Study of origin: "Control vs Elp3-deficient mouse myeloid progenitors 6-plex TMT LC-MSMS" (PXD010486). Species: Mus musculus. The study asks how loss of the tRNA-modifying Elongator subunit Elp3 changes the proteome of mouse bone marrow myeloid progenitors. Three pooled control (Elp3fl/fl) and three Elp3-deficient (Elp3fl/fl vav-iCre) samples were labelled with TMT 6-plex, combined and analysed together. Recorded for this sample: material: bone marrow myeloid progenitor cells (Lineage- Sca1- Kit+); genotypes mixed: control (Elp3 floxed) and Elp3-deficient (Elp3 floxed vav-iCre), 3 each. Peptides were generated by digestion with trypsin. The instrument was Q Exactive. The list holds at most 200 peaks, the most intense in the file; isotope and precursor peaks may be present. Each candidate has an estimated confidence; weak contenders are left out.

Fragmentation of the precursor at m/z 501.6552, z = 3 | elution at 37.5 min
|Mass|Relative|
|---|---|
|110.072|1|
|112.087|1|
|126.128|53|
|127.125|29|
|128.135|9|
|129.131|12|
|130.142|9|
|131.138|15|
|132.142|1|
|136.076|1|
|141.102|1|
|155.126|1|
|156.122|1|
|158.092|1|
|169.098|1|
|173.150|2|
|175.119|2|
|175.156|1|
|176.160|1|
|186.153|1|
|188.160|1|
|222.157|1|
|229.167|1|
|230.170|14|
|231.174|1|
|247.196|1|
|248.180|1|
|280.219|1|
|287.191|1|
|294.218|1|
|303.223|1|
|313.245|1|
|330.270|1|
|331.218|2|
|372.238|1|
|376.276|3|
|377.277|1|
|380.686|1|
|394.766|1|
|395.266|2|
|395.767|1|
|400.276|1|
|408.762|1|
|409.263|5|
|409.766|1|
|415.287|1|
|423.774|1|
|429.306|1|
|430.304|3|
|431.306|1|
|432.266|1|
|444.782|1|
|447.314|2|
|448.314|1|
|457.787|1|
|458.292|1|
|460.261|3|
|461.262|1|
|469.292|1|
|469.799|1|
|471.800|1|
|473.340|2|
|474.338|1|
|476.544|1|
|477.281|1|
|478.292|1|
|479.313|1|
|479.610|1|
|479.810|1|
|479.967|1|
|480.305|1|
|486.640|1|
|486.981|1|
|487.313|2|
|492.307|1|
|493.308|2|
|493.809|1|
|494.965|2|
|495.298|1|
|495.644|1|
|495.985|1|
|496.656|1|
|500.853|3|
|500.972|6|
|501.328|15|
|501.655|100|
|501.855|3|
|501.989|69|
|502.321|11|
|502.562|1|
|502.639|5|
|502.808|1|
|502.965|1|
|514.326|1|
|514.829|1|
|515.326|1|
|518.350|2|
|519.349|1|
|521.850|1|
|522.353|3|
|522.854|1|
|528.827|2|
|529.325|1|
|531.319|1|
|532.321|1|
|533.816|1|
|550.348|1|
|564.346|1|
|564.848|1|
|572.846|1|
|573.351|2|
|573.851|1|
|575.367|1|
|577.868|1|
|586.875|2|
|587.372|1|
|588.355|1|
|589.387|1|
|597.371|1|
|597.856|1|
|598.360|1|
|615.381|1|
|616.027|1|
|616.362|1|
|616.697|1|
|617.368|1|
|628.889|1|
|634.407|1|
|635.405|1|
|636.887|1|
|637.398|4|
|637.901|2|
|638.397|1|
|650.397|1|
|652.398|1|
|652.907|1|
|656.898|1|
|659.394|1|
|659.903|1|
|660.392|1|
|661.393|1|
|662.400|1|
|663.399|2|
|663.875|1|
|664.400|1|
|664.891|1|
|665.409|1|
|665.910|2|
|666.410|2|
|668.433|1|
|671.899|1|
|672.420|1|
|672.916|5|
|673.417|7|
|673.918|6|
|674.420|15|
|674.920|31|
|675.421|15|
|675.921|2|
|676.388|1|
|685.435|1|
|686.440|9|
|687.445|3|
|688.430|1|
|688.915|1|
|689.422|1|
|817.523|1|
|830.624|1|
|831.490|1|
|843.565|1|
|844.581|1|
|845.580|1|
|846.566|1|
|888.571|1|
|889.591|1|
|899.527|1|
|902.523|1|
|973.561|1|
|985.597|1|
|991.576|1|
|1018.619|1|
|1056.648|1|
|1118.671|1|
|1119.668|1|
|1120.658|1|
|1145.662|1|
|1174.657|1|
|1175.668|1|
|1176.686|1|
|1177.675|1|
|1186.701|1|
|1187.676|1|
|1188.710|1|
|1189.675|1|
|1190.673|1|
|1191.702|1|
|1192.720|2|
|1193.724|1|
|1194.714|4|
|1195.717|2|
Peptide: (+229.16)-TEK(+229.16)PAAAK(+229.16), near certain
PTMs: a TMT 6/10/11-plex tag on the N-terminus, a TMT 6/10/11-plex tag on K3 and a TMT 6/10/11-plex tag on K8 | Monoisotopic mass: 1501.9437 Da | Precursor mass error: +0.1 ppm | Share of listed intensity explained: 63% | Backbone bonds with an ion: 7 of 7 | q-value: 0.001 | From protein: Histone H1.1 (H1-1, P43275) | Protein positions: 15-22 | Organism: Mus musculus | Precursor neutral mass: 1501.944 Da | Peptide ends: one end was not made by the enzyme | Residues whose order the peaks leave open: none
Fragment assignments: reporter = 126.128; reporter = 127.125; reporter = 128.135; reporter = 129.131; reporter = 130.142; reporter = 131.138; reporter M+1 = 132.142; whole tag = 230.170; whole tag M+1 = 231.174; a1 = 303.223; b1 = 331.218; y1 = 376.276; y1 M+1 = 377.277; b3++ = 409.263; b3++ M+1 = 409.766; a2 = 432.266; y2 = 447.314; y2 M+1 = 448.314; b4++ = 457.787; b2 = 460.261; b2 M+1 = 461.262; b5++ = 493.308; b5++ M+1 = 493.809; prec+++ = 501.655; prec+++ M+1 = 501.989; prec+++ M+2 = 502.321; y3 = 518.350; y3 M+1 = 519.349; y6++ = 522.353; y6++ M+1 = 522.854; b6++ = 528.827; b6++ M+1 = 529.325; b7++ = 564.346; b7++ M+1 = 564.848; y7-H2O++ = 577.868; y7++ = 586.875; y7++ M+1 = 587.372; y4 = 589.387; y5 = 686.440; y5 M+1 = 687.445; b3 = 817.523; b6 = 1056.648